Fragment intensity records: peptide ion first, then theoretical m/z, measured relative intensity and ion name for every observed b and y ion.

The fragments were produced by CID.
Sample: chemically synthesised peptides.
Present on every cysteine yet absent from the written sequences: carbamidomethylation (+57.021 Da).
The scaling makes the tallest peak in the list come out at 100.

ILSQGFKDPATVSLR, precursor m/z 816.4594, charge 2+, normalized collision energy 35
743.441 <100> "y7"
703.375 <49> "y13^2"
889.478 <43> "b8"
858.468 <27> "y8"
1190.653 <18> "y11"
986.531 <18> "b9"
986.563 <18> "y9"
759.917 <11> "y14^2"
1133.631 <6> "y10"
646.356 <5> "b6"
646.388 <5> "y6"
774.451 <5> "b7"
659.859 <4> "y12^2"
375.235 <4> "y3"
1257.684 <4> "b12"
575.351 <4> "y5"
1405.743 <3> "y13"
595.830 <3> "y11^2"
474.303 <2> "y4"
1457.800 <2> "b14"
442.266 <2> "b4"
1057.568 <2> "b10"
729.404 <1> "b14^2"
629.346 <1> "b12^2"
1318.711 <1> "y12"
1158.615 <1> "b11"
499.287 <1> "b5"
288.203 <1> "y2"
567.319 <1> "y10^2"
314.207 <1> "b3"
493.769 <1> "b9^2"
493.785 <1> "y9^2"
1344.716 <1> "b13"
372.224 <1> "y7^2"
529.287 <1> "b10^2"

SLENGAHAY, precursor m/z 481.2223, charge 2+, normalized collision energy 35
761.321 <100> "y7"
201.123 <40> "b2"
632.279 <39> "y6"
390.177 <20> "y3"
518.236 <16> "y5"
381.164 <11> "y7^2"
330.166 <10> "b3"
780.363 <9> "b8"
182.081 <9> "y1"
437.706 <7> "y8^2"
444.209 <7> "b4"
461.214 <7> "y4"
709.326 <4> "b7"
253.118 <4> "y2"
572.267 <3> "b6"
501.230 <2> "b5"
355.167 <1> "b7^2"
874.405 <1> "y8"
231.111 <1> "y4^2"

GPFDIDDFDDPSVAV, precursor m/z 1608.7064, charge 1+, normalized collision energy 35
1137.437 <100> "b10"
1420.590 <69> "b13"
1491.627 <35> "b14"
1022.410 <29> "b9"
1321.522 <13> "b12"
645.288 <9> "b6"
907.383 <9> "b8"
849.399 <5> "y8"
760.315 <5> "b7"
530.261 <5> "b5"
1192.537 <4> "y11"
1307.564 <3> "y12"
1551.685 <1> "y14"
964.426 <1> "y9"
1079.453 <1> "y10"
1454.632 <1> "y13"

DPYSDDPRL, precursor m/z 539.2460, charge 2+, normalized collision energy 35
385.256 <100> "y3"
693.236 <68> "b6"
702.342 <17> "y6"
433.206 <10> "y7^2"
376.150 <9> "b3"
615.310 <8> "y5"
463.182 <6> "b4"
865.405 <6> "y7"
481.733 <5> "y8^2"
578.209 <4> "b5"
790.289 <3> "b7"
288.203 <3> "y2"
500.283 <3> "y4"
213.087 <2> "b2"
473.699 <2> "b8^2"
946.390 <1> "b8"
308.158 <1> "y5^2"
962.458 <1> "y8"
250.645 <1> "y4^2"
351.674 <1> "y6^2"

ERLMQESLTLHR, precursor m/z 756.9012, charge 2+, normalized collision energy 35
692.380 <100> "y11^2"
726.426 <51> "y6"
1338.683 <27> "b11"
787.377 <12> "b6"
1227.651 <11> "y10"
1201.625 <10> "b10"
669.845 <9> "b11^2"
983.527 <8> "y8"
855.468 <7> "y7"
526.310 <7> "y4"
658.334 <7> "b5"
639.394 <7> "y5"
1088.541 <5> "b9"
1114.567 <5> "y9"
425.262 <5> "y3"
614.329 <4> "y10^2"
530.276 <4> "b4"
312.178 <4> "y2"
601.316 <4> "b10^2"
987.493 <4> "b8"
874.409 <3> "b7"
286.151 <3> "b2"
428.238 <3> "y7^2"
494.250 <3> "b8^2"
544.774 <2> "b9^2"
399.235 <2> "b3"
437.708 <2> "b7^2"
394.192 <1> "b6^2"
1383.753 <1> "y11"

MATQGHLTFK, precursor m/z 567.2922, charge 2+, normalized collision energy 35
466.253 <100> "y8^2"
702.393 <63> "y6"
931.500 <32> "y8"
501.772 <28> "y9^2"
830.452 <25> "y7"
395.229 <22> "y3"
739.356 <18> "b7"
645.372 <15> "y5"
508.313 <14> "y4"
840.403 <12> "b8"
987.472 <10> "b9"
626.271 <10> "b6"
1002.537 <9> "y9"
294.181 <9> "y2"
304.133 <8> "b3"
203.085 <6> "b2"
415.730 <3> "y7^2"
432.191 <3> "b4"
489.213 <2> "b5"
351.700 <1> "y6^2"
323.190 <1> "y5^2"
494.239 <1> "b9^2"
420.705 <1> "b8^2"
370.181 <1> "b7^2"
313.639 <1> "b6^2"

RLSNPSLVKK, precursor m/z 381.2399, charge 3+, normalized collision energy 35
471.267 <100> "b4"
487.360 <66> "y4"
336.226 <48> "y6^2"
374.276 <41> "y3"
498.303 <20> "b9^2"
357.224 <14> "b3"
574.392 <14> "y5"
328.180 <12> "b6^2"
284.664 <11> "b5^2"
147.113 <10> "y1"
270.192 <8> "b2"
275.208 <7> "y2"
655.352 <6> "b6"
244.184 <5> "y4^2"
671.445 <4> "y6"
493.306 <4> "y9^2"
434.256 <4> "b8^2"
867.505 <4> "b8"
768.436 <3> "b7"
393.248 <2> "y7^2"
384.722 <1> "b7^2"
187.642 <1> "y3^2"
236.137 <1> "b4^2"
568.320 <1> "b5"
138.108 <1> "y2^2"
179.116 <1> "b3^2"
872.520 <1> "y8"
785.488 <1> "y7"
985.604 <1> "y9"

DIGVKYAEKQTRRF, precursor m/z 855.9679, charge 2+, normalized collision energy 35
798.454 <100> "y13^2"
773.428 <34> "b13^2"
835.490 <12> "y6"
741.912 <5> "y12^2"
695.378 <4> "b12^2"
663.867 <4> "y10^2"
876.446 <3> "b8"
707.395 <3> "y5"
676.366 <3> "b6"
286.140 <3> "b3"
1389.749 <3> "b12"
747.404 <2> "b7"
599.820 <2> "y9^2"
1035.569 <2> "y8"
322.187 <2> "y2"
1198.633 <2> "y9"
385.208 <2> "b4"
713.402 <1> "y11^2"
1004.541 <1> "b9"
579.336 <1> "y4"
1326.728 <1> "y10"
1233.647 <1> "b11"
964.532 <1> "y7"
518.288 <1> "y8^2"
513.303 <1> "b5"
1132.600 <1> "b10"
478.288 <1> "y3"
617.327 <1> "b11^2"
1482.818 <1> "y12"
374.205 <1> "b7^2"

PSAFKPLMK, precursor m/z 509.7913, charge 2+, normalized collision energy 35
461.265 <100> "y8^2"
834.491 <70> "y7"
872.470 <57> "b8"
488.290 <50> "y4"
763.453 <49> "y6"
921.523 <38> "y8"
417.749 <37> "y7^2"
616.385 <29> "y5"
741.429 <22> "b7"
278.153 <18> "y2"
403.198 <15> "b4"
185.092 <14> "b2"
531.293 <14> "b5"
256.129 <13> "b3"
436.739 <8> "b8^2"
382.230 <5> "y6^2"
147.113 <5> "y1"
371.218 <2> "b7^2"
628.345 <2> "b6"
391.237 <2> "y3"
266.150 <1> "b5^2"
314.676 <1> "b6^2"

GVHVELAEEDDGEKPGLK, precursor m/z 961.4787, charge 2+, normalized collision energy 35
728.430 <100> "y7"
1287.606 <91> "y12"
883.434 <84> "y16^2"
414.271 <73> "y4"
706.388 <73> "b7"
1194.527 <70> "b11"
843.457 <64> "y8"
1216.569 <62> "y11"
835.431 <59> "b8"
1087.527 <57> "y10"
1529.733 <57> "y14"
635.351 <57> "b6"
1508.686 <56> "b14"
1079.500 <50> "b10"
1380.591 <48> "b13"
1400.690 <37> "y13"
542.366 <30> "y5"
522.267 <28> "b5"
393.224 <24> "b4"
888.426 <22> "b17^2"
1628.801 <18> "y15"
294.156 <17> "b3"
814.904 <17> "y15^2"
803.373 <11> "b15^2"
1251.549 <11> "b12"
671.409 <9> "y6"
700.849 <7> "y13^2"
964.473 <5> "b9"
317.218 <4> "y3"
1775.845 <4> "b17"
765.370 <4> "y14^2"
540.254 <3> "b10^2"
544.267 <3> "y10^2"
1662.761 <2> "b16"
754.847 <2> "b14^2"
626.278 <1> "b12^2"

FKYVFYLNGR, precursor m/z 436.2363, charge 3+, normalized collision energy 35
346.183 <100> "y3"
459.267 <95> "y4"
424.721 <59> "b6^2"
311.669 <52> "y5^2"
622.331 <49> "y5"
481.263 <38> "b7^2"
685.371 <34> "b5"
538.284 <24> "b8^2"
538.302 <24> "b4"
343.189 <24> "b5^2"
385.203 <21> "y6^2"
848.434 <19> "b6"
230.137 <18> "y4^2"
232.140 <10> "y2"
516.269 <7> "y8^2"
175.119 <5> "y1"
580.317 <5> "y9^2"
276.171 <5> "b2"
566.795 <3> "b9^2"
173.595 <2> "y3^2"
769.399 <2> "y6"
961.518 <1> "b7"
220.121 <1> "b3^2"
439.234 <1> "b3"